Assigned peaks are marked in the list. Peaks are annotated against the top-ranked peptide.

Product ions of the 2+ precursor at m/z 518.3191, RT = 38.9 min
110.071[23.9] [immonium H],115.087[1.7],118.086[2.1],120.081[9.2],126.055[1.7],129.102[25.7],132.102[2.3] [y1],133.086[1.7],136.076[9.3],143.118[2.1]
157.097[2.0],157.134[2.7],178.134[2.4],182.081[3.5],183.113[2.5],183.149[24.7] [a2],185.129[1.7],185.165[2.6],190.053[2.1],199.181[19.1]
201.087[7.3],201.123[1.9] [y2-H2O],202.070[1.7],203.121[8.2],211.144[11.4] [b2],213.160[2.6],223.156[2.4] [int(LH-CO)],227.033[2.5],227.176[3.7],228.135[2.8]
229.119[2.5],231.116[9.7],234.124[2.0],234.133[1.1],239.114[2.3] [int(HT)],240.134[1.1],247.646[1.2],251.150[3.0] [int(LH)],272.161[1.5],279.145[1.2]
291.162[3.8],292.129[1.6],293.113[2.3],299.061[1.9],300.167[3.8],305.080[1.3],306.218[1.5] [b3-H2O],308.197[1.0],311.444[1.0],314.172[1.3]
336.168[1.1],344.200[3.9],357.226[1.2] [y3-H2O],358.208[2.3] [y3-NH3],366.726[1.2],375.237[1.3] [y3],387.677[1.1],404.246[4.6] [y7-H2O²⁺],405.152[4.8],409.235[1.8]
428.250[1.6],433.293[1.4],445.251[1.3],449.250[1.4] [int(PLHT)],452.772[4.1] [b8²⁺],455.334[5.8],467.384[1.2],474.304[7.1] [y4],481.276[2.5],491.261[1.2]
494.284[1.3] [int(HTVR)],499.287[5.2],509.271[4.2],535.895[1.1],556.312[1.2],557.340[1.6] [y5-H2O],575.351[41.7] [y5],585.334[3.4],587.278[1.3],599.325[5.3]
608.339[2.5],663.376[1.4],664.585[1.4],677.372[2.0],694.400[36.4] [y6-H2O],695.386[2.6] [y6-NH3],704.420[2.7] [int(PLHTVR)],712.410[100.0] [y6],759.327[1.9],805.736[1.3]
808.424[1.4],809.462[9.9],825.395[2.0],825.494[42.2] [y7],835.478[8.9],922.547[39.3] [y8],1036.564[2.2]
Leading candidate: IPLHTVRSL
Match probability: 0.99
Modified residues: none; Calculated mass: 1034.6237 Da; Mass error: -0.0 ppm; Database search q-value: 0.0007; From protein: Serine/threonine-protein phosphatase 2A 56 kDa regulatory subunit epsilon isoform (PPP2R5E, Q16537); Location: 269-277; Stretches of unproven order: R7-S8

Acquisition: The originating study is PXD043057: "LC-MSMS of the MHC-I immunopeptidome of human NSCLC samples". The sample under study is from Homo sapiens. Proteogenomic study of the MHC class I immunopeptidome of primary non-small cell lung cancer tumors, using sample-specific RNA-seq databases to identify MHC I-associated peptides and classify them as mutated or unmutated tumor antigens. All runs are tumor samples from individual patients, some injected twice, with no treatment or control groups. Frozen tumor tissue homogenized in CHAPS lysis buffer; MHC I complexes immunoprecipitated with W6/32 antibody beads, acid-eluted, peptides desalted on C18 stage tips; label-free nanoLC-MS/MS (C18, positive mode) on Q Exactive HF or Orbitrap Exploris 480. Conditions of this sample: material: lung tumor tissue; clinical group: non-small cell lung carcinoma; extract: MHC class I immunoprecipitation (W6/32), eluted peptides. The peptides were analyzed without enzymatic digestion.